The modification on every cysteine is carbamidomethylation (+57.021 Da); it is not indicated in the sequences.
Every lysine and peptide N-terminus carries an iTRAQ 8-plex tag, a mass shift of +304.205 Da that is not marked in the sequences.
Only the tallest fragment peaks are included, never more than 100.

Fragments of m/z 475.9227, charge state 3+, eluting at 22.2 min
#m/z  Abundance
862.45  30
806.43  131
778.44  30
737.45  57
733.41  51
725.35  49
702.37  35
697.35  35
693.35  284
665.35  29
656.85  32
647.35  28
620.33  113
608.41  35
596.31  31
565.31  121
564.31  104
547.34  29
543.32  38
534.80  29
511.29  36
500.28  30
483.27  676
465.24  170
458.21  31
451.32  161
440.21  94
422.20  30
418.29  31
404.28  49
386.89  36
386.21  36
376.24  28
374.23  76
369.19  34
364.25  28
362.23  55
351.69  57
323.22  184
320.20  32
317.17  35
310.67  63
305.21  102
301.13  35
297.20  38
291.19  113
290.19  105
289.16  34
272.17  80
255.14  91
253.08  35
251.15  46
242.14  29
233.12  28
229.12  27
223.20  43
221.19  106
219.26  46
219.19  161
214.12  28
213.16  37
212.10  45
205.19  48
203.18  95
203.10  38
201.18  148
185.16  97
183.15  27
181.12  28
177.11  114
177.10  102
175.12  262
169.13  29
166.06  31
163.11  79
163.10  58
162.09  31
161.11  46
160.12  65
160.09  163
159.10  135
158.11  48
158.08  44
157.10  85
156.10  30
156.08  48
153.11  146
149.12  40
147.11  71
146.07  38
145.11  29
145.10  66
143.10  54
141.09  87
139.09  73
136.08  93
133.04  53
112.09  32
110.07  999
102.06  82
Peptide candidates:
  CVELHPNPR (confidence 99%)
Cleavages seen: 8 of 8
Neutral mass: 1424.746 Da
Order not fixed by the main ion series: none
Identified fragments: 102.06 = immonium E, 110.07 = immonium H, 112.09 = immonium R-NH3, 133.04 = immonium C(cam), 175.12 = y1, 242.14 = y4^2, 255.14 = y2-NH3, 272.17 = y2, 310.67 = y5^2, 369.19 = y3-NH3, 386.21 = y3, 465.24 = b1, 483.27 = y4, 564.31 = b2, 620.33 = y5, 665.35 = a3, 693.35 = b3, 733.41 = y6, 778.44 = a4, 806.43 = b4, 862.45 = y7

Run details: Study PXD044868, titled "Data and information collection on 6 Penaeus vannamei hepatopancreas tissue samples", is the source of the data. The sample was sourced from Penaeus vannamei. Experimental condition: material: hepatopancreas; treatment: white spot syndrome virus infection; time: 12 h post infection. Protease for the digest: trypsin. Measured on Q Exactive HF.